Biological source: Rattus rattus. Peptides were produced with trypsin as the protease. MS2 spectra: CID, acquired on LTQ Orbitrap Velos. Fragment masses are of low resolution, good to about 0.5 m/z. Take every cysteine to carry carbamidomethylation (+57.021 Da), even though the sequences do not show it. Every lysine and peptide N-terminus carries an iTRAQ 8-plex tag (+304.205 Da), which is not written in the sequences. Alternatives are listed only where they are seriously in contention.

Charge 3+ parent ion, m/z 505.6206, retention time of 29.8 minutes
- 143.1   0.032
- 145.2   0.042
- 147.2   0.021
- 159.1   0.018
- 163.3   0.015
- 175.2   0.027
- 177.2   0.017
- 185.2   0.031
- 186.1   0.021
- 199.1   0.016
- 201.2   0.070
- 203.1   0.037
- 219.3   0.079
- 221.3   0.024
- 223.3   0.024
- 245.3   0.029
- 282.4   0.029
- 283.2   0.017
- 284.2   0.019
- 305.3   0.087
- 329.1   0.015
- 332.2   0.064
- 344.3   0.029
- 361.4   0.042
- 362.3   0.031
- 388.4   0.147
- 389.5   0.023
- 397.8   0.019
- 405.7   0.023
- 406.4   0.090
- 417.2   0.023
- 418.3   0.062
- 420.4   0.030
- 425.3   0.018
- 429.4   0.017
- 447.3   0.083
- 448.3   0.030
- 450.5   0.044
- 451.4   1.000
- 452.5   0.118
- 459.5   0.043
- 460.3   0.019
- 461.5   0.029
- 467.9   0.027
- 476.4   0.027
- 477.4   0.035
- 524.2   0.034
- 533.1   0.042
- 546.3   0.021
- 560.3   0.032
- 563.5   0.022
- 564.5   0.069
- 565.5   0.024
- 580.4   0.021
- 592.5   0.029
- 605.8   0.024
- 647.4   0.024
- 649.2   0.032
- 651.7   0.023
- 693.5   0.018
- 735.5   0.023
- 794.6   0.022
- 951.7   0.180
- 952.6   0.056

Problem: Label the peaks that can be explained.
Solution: y1 at 451.4, y4 at 794.6, b1 at 406.4, b3 at 592.5, b6 at 951.7, a2 at 477.4, y1 isotope at 452.5, b6 isotope at 952.6

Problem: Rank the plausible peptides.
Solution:
1) TVSEDDLK | 98%

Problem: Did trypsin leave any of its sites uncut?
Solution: Count: 0.

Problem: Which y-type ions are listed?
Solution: y1 and y4.

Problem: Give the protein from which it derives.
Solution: Myosin light chain kinase, smooth muscle (Mylk, D3ZFU9, Rattus norvegicus), residues 905 to 912.